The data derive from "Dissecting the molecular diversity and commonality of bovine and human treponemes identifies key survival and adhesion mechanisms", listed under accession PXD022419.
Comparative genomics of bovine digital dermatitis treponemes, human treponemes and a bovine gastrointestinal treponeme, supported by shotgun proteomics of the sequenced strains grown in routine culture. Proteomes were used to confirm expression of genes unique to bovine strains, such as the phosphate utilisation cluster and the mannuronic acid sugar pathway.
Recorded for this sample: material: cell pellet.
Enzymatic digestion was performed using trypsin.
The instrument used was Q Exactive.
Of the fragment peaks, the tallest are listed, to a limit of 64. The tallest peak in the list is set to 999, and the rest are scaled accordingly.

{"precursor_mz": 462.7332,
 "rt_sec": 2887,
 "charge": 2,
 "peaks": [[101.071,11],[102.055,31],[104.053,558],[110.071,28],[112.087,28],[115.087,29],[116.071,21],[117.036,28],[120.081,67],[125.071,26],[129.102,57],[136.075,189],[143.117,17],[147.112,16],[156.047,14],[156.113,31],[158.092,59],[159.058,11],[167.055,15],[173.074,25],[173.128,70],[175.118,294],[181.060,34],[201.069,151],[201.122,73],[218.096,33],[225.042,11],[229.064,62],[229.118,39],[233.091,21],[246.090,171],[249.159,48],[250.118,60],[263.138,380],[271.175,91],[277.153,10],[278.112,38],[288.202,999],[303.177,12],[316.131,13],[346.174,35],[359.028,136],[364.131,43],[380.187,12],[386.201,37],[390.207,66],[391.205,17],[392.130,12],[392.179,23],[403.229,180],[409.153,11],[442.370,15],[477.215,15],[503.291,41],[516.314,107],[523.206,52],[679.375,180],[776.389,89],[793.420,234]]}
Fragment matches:
y1 +R 175.118
y2 +L 288.202
y3 +D 403.229
y4 +I 516.314
y5 +Y 679.375
y6 +N 793.420
b2 +MN 246.090
b3 +Y 409.153
y1-17 158.092
y2-17 271.175
y3-17 386.201
y6-17 776.389
b2-17 229.064
b3-17 392.130
a2 218.096
int. ID-28 201.122
int. ID 229.118
int. YI-28 249.159
int. NY-28 250.118
int. YI 277.153
int. NY 278.112
int. YID 392.179
M immonium 104.053
R-17 immonium 112.087
Y immonium 136.075
Putative peptide: MNYIDLR
Assignment confidence: 0.99
Modified residues: none | Formula: C40H65N11O12S | Precursor mass error: -1.8 ppm | Share of listed intensity explained: 70% | Backbone bonds with an ion: 6 of 6 | From protein: Aromatic amino acid beta-eliminating lyase/threonine aldolase domain-containing protein (HMPREF9195_01943, A0AA87NLP0) | Protein positions: 1-7 | Order taken from the database: none